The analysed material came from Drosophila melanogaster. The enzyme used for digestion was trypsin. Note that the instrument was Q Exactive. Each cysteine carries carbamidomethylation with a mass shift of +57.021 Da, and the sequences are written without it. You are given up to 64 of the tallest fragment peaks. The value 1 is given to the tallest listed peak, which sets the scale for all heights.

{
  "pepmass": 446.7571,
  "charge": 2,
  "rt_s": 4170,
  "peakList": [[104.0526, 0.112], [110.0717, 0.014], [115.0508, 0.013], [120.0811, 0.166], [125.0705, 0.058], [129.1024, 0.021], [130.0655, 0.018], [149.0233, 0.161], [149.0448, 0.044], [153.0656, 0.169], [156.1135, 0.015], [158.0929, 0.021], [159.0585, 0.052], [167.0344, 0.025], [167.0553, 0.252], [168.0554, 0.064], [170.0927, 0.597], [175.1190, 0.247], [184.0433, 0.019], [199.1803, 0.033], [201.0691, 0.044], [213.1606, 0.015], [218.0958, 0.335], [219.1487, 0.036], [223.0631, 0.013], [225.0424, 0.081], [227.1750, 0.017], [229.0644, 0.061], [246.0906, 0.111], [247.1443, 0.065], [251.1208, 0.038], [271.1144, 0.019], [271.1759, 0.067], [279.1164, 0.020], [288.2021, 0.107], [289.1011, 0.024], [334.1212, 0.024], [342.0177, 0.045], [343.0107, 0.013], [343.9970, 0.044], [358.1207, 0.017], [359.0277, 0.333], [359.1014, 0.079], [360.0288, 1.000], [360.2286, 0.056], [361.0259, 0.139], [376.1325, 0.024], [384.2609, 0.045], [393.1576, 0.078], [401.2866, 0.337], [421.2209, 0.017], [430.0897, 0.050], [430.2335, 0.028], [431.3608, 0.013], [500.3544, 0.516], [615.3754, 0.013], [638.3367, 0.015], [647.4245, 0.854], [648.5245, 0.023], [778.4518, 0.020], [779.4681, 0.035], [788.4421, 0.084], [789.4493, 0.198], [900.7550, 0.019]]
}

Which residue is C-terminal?
That is arginine (R).

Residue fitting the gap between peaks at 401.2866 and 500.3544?
Observed 99.0678, residue mass 99.0684, matched to valine (V).

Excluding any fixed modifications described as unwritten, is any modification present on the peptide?
No, there is none to report.

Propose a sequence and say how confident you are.
NMFVLIR 0.99

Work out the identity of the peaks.
M immonium: 104.0526
F immonium: 120.0811
y1-NH3+: 158.0929
y1+: 175.1190
int. LI-CO: 199.1803
int. VL: 213.1606
a2+: 218.0958
int. FV-CO: 219.1487
int. LI: 227.1750
b2-NH3+: 229.0644
b2+: 246.0906
int. FV: 247.1443
int. MF-CO: 251.1208
y2-NH3+: 271.1759
int. MF: 279.1164
y2+: 288.2021
int. FVL: 360.2286
b3-NH3+: 376.1325
y3-NH3+: 384.2609
b3+: 393.1576
y3+: 401.2866
y4+: 500.3544
y5+: 647.4245

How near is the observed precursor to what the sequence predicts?
We calculate m/z 446.7573, so the error is -0.4 ppm.

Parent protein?
Dynein heavy chain at 16F (Dhc16F, Q9VWZ3), residues 544 to 550.

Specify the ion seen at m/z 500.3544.
Ion: y4+. m/z: 500.3544. Corresponds to the last 4 residues (VLIR), charge 1+.

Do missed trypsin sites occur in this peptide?
No.